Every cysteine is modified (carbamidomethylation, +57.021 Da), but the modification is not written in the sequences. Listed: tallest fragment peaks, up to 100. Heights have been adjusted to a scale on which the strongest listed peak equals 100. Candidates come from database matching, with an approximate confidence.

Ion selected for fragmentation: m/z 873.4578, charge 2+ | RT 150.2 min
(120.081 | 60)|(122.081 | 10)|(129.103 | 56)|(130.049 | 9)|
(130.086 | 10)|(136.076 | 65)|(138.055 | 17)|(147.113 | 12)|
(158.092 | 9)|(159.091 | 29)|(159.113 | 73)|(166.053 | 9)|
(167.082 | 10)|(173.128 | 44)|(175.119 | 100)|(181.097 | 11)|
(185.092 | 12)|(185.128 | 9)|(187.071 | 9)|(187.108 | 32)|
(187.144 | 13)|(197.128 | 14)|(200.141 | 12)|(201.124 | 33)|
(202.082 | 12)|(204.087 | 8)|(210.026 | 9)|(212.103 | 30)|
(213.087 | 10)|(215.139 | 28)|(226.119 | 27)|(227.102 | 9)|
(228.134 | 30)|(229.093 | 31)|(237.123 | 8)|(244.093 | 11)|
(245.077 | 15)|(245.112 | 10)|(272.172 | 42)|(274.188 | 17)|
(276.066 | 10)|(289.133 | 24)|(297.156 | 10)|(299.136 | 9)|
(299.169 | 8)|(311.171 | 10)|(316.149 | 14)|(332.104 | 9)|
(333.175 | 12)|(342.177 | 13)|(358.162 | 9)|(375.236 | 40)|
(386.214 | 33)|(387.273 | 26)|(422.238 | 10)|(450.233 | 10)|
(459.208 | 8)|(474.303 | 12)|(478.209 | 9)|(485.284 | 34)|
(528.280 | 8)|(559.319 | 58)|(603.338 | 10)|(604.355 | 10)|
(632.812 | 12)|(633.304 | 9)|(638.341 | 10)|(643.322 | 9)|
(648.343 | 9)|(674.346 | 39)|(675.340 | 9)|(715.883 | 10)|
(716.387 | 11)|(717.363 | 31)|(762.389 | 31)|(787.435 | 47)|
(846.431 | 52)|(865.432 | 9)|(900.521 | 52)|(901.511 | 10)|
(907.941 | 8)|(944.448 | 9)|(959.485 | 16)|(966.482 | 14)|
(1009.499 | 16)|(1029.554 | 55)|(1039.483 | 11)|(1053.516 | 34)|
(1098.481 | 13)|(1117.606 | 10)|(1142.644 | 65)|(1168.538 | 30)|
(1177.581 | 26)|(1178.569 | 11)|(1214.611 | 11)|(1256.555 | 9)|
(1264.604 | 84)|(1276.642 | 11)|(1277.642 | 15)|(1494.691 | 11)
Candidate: SLDCKLEILDGDIVR
Conf.: confident, 99%
Alternatives: none in contention
Mods: only the fixed ones | Calculated monoisotopic mass: 1744.9029 Da | Intensity explained: 29% | Cleavages seen: 11 of 14 | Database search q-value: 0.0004 | Precursor neutral mass: 1744.901 Da | Order not fixed by the main ion series: S1-L2, C4-K5, G11-D12
Peak labels: 175.12: y1, 274.19: y2, 387.27: y3, 559.32: y5, 674.35: y6, 787.44: y7, 900.52: y8, 1029.55: y9, 1142.64: y10, 715.88: y12²⁺, 201.12: b2, 316.15: b3, 717.36: b6, 959.49: b8, 158.09: y1-NH3, 528.28: b9-NH3²⁺, 173.13: a2, 716.39: y12²⁺ isotope

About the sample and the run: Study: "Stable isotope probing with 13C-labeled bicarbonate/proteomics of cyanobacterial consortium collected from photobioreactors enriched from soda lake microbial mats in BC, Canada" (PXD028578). Source species: Phormidium sp. OSCR. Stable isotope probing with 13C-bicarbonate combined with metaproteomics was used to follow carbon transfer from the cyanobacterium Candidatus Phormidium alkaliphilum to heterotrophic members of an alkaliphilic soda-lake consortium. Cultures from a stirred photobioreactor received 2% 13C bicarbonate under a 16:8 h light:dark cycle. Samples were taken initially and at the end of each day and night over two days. Sample conditions: material: cell pellet; treatment: 13C-bicarbonate (2% 13C); setting: stirred photobioreactor, 16:8 h light:dark. Proteins were subjected to digestion with trypsin. Instrument: Q Exactive, HCD.